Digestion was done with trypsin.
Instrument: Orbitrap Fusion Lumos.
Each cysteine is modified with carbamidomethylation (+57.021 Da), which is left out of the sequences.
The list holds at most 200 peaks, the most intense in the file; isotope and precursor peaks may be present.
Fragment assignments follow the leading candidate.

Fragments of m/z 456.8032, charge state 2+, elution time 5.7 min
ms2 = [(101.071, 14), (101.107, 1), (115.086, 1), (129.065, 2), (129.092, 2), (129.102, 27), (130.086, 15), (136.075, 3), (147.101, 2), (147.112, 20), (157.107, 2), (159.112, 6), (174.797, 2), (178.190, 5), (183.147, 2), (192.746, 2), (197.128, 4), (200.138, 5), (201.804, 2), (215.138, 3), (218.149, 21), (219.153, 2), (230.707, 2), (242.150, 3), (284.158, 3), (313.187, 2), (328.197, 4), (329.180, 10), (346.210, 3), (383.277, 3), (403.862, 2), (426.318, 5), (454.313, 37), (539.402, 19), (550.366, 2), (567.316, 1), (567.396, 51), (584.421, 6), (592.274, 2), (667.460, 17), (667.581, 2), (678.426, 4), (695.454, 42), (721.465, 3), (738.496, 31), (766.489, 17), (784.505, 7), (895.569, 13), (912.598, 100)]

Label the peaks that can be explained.
101.07 -> imm. Q, 101.11 -> imm. K, 129.10 -> y1-H2O, 130.09 -> y1-NH3, 147.11 -> y1, 200.14 -> y2-H2O, 218.15 -> y2, 219.15 -> y2 isotope, 242.15 -> internal-IQ, 313.19 -> internal-AIQ, 328.20 -> y3-H2O, 329.18 -> y3-NH3, 346.21 -> y3, 383.28 -> b3, 426.32 -> a4, 454.31 -> b4, 539.40 -> a5, 550.37 -> b5-NH3, 567.40 -> b5, 667.46 -> a6, 678.43 -> b6-NH3, 695.45 -> b6, 738.50 -> a7, 766.49 -> b7, 912.60 -> p

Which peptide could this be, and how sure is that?
RLLAIQAK (firm)

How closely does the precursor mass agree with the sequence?
The calculated value is m/z 456.8031, and the resulting error is +0.2 ppm.

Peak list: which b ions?
b3, b4, b5, b6 and b7.

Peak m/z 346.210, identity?
mz=346.210; ion=y3; description=the last 3 residues (QAK), charge 1+

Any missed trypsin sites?
Cleavage did not occur after R1; the total is 1.